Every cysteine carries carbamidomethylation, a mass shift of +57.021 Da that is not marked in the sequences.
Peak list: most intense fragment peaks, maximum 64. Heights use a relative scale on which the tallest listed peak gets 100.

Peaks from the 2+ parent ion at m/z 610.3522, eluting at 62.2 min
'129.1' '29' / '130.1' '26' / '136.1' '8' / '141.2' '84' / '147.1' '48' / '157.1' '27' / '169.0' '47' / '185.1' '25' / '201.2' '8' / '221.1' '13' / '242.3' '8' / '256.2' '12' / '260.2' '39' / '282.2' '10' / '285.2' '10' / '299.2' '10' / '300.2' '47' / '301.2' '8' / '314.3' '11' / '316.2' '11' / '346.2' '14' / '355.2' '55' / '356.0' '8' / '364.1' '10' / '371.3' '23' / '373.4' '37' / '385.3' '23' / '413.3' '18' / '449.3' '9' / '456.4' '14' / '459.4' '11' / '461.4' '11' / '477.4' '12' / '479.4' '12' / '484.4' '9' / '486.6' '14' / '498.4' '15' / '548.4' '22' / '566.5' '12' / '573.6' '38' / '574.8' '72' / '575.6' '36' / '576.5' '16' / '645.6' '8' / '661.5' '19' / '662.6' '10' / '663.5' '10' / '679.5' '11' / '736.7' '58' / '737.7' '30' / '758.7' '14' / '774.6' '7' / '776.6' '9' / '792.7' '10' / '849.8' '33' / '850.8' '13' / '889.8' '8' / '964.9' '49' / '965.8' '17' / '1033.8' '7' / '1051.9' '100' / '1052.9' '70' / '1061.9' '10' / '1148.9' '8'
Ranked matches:
1) APSDLYSIILK (prob. 0.99)
PTMs: none; Calculated mass: 1218.6860 Da; Mass error: +3.2 ppm; Matched intensity: 56%; Backbone bonds with an ion: 10 of 10; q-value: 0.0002; Observed mass: 1218.690 Da; Order not shown by the fragments: none
Peak identities:
* 136.1 = imm. Y
* 141.2 = a2
* 147.1 = y1
* 169.0 = b2
* 242.3 = y2-18
* 256.2 = b3
* 260.2 = y2
* 371.3 = b4
* 373.4 = y3
* 484.4 = b5
* 486.6 = y4
* 573.6 = y5
* 574.8 = y10^2
* 736.7 = y6
* 737.7 = y6 iso1
* 849.8 = y7
* 850.8 = y7 iso1
* 964.9 = y8
* 965.8 = y8 iso1
* 1033.8 = y9-18
* 1051.9 = y9
* 1052.9 = y9 iso1
* 1148.9 = y10

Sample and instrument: The sample was prepared from Sus scrofa domesticus. Sample details: strain: Yorkshire; material: seminal plasma extracellular vesicles; extract: ultracentrifugation-isolated vesicles, urea lysis, FASP trypsin digest. The protease here was trypsin. The instrument in this experiment was Orbitrap Fusion; ions were fragmented by HCD. Fragments were measured at unit resolution, so match them within 0.5 m/z.